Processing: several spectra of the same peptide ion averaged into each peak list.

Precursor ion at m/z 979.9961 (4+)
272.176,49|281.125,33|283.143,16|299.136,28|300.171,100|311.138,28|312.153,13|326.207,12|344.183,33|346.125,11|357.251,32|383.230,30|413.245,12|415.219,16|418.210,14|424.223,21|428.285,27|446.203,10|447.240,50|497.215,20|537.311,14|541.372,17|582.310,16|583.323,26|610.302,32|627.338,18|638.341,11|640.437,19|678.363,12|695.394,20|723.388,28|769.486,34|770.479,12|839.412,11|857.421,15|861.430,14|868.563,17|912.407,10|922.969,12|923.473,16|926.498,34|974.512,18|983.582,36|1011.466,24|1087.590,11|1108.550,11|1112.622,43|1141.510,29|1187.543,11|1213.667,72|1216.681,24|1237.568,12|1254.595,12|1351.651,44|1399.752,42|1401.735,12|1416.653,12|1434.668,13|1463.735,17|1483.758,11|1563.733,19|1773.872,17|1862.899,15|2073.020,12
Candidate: LWFYLPVDYWHNVEPLPNSFWTEDVEVIALPK
How sure: very strong, 99%
Next best: n/a
Mods: none
Monoisotopic mass: 3915.9552 Da
Explained peaks:
a2: 272.176
internal PNS-H2O: 281.125
internal FY-CO: 283.143
internal PNS: 299.136
b2: 300.171
internal FY: 311.138
internal PVD: 312.153
internal TED: 346.125
y3: 357.251
internal EVIA: 413.245
internal FYL: 424.223
y4: 428.285
internal PNSF: 446.203
b3: 447.240
internal WFY: 497.215
y5: 541.372
a4: 582.310
b4: 610.302
y6: 640.437
a5: 695.394
b5: 723.388
y7: 769.486
y7 13C: 770.479
y8: 868.563
y16^2+: 922.969
y16^2+ 13C: 923.473
y9: 983.582
y10: 1112.622
y11: 1213.667
y12: 1399.752
b14: 1862.899
b16: 2073.020

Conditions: Taxonomy: Escherichia coli. Fragmented using HCD.